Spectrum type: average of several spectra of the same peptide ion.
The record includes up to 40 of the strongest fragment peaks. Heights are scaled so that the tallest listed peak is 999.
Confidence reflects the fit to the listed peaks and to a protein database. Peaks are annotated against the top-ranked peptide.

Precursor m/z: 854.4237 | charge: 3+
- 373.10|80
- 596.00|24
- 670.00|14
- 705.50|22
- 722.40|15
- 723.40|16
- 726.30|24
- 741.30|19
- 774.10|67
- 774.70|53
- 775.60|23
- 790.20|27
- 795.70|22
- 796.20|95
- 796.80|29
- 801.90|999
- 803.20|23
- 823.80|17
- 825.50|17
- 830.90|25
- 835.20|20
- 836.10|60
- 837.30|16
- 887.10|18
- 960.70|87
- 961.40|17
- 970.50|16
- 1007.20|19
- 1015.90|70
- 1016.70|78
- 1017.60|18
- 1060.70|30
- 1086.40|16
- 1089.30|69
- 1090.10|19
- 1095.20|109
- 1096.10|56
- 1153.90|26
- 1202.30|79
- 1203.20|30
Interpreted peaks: 801.90 y22+++, 1095.20 b21++, 960.70 y17++, 373.10 y3, 1202.30 y22++, 1089.30 y20++, 774.10 y14++, 1060.70 y19++, 1153.90 y21++, 705.50 y13++
Hits:
  SAPEGSIFLLHAC(+57.02)AHNPTGIDPTR [0.99]
PTMs: carbamidomethylation on C13
From protein: Aspartate aminotransferase, cytoplasmic (aat2, O42652)
Residues: 176-199
Taxon: Schizosaccharomyces pombe
Residues the ladder does not order: S1-A2, S6-I7, F8-L10, A12-D21, P22-R24

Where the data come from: The origin of the sample is Schizosaccharomyces pombe. Fragmentation | CID. MS2 resolution: low (0.5 m/z tolerance).